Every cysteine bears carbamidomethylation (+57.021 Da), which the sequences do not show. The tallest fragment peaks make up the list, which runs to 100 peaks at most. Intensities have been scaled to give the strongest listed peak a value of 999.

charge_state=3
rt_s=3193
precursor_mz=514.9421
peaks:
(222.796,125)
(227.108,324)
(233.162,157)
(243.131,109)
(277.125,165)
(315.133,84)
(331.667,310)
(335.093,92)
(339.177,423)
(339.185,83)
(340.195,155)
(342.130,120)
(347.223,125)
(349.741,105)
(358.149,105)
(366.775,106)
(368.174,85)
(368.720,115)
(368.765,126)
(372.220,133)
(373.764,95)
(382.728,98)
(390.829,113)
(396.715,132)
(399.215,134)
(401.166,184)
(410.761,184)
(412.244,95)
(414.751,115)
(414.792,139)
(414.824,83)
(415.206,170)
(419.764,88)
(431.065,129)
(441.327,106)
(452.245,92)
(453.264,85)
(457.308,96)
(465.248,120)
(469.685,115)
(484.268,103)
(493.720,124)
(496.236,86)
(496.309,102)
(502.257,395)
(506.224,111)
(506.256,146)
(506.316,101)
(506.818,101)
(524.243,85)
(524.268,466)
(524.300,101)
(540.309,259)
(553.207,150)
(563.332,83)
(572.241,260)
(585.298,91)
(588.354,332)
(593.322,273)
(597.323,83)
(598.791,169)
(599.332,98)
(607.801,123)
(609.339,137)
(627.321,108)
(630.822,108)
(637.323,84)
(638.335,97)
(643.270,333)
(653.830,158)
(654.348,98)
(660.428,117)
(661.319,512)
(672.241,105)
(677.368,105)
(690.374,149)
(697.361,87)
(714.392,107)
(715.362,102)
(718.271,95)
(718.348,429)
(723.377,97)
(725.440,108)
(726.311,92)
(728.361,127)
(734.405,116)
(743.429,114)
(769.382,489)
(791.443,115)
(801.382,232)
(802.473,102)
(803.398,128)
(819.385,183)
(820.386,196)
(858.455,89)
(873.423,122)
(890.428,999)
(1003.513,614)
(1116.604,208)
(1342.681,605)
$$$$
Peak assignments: 524.268 y4+ | 661.319 y5+ +H | 718.348 y6+ +G | 819.385 y7+ +T | 890.428 y8+ +A | 1003.513 y9+ +L | 502.257 y9++ | 1116.604 y10+ +L | 1342.681 y12+ +PE | 715.362 y13++ +S | 540.309 b5+ | 506.256 y4-H2O+ | 801.382 y7-H2O+ | 873.423 y8-NH3+ | 453.264 PELL internal | 524.300 PELLA internal
Hits:
* LSPELLATGHFETK (prob. 99%)
Chemical formula: C70H111N17O22 | Mass error: -2.9 ppm | Intensity explained: 32% | Bonds covered: 9 of 13 | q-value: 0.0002 | Protein's organism: Bos taurus | Residues the ladder does not order: P3-E4, F11-K14

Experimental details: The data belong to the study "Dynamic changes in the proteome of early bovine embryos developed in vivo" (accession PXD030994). Organism of origin: Bos taurus. The study follows proteome changes across preimplantation development of bovine embryos produced in vivo in superovulated, inseminated donor cows. Pools of embryos at successive stages (8-12 cell, morula, compact morula, blastocyst in these runs) were compared by label-free spectral counting, with pairwise comparisons between consecutive stages. Recorded for this sample: strain: Holstein (donor dams); material: pooled embryos; setting: developed in vivo; time: blastocyst. Cleavage enzyme: trypsin. The experiment used timsTOF Pro as its mass spectrometer.